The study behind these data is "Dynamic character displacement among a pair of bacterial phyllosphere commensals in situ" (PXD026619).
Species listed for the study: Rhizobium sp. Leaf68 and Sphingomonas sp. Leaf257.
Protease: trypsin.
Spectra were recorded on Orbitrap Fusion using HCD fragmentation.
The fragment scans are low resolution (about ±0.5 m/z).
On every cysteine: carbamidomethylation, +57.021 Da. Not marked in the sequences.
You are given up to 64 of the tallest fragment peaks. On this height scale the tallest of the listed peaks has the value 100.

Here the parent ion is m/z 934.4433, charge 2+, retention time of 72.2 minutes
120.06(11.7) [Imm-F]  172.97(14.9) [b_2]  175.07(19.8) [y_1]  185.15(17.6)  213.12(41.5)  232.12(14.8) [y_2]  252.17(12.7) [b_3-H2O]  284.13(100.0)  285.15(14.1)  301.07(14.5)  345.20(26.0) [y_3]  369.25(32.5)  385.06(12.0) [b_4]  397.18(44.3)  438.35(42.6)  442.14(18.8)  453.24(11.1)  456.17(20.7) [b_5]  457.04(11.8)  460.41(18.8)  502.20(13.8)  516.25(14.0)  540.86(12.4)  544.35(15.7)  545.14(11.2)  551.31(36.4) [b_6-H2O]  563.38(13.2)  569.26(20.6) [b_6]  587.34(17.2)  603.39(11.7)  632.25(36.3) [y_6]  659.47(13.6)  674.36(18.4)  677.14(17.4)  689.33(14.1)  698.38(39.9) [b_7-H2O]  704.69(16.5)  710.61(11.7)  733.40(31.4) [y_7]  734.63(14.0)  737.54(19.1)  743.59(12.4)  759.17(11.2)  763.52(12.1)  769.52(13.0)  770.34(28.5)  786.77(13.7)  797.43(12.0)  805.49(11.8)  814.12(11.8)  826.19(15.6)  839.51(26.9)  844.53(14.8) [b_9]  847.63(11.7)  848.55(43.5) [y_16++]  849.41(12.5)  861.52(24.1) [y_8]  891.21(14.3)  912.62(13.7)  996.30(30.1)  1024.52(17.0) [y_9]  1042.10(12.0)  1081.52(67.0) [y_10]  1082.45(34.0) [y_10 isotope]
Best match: ATPDAIFAGYQTGDDLGR (confidence 0.99)
Theoretical neutral mass: 1866.8748 Da
Precursor mass error: -1.5 ppm
Backbone bonds with an ion: 12 of 17
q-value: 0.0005
Measured neutral mass: 1866.872 Da
Residues the ladder does not order: A1-T2, P3-D4, F7-A8, G13-D15